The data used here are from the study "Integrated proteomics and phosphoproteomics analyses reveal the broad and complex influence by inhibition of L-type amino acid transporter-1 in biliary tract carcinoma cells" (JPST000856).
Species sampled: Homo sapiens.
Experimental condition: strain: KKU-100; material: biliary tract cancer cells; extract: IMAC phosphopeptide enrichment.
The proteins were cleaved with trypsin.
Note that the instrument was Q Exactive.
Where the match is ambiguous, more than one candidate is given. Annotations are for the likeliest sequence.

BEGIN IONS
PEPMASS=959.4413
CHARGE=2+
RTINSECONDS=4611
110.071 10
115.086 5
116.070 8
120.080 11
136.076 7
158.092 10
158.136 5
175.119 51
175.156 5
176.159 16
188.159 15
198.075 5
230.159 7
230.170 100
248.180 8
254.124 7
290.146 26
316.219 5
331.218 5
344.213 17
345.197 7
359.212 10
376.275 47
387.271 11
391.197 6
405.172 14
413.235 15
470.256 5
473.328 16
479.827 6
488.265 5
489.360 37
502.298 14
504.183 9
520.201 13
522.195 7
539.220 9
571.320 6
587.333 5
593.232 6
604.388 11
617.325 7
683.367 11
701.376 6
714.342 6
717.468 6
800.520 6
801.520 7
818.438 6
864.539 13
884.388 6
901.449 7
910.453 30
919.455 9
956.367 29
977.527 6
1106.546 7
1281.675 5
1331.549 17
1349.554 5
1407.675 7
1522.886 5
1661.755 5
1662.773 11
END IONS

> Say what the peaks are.
y1 (175.119), y2 (290.146), y3 (405.172), y4 (520.201), y10 (1331.549), b1 (344.213), b3 (488.265), b4 (587.333), b5 (701.376), y1-NH3 (158.092), b2-H2O (413.235), b3-H2O (470.256), b5-H2O (683.367), a1 (316.219), p-H3PO4++ (910.453), imm. Y (136.076), cleaved tag (230.170)

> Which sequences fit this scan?
[TMT6plex]-NSGVNY[Phospho]LILDDDDR (confident)

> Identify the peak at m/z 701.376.
It is b5 at m/z 701.376: the first 5 residues (NSGVN), charge 1+.

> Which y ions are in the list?
y1, y2, y3, y4 and y10.

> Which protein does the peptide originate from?
Breast cancer anti-estrogen resistance protein 3 (BCAR3, O75815), residues 470 to 483.

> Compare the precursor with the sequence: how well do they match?
The deviation from the calculated m/z of 959.4433 is -2.1 ppm.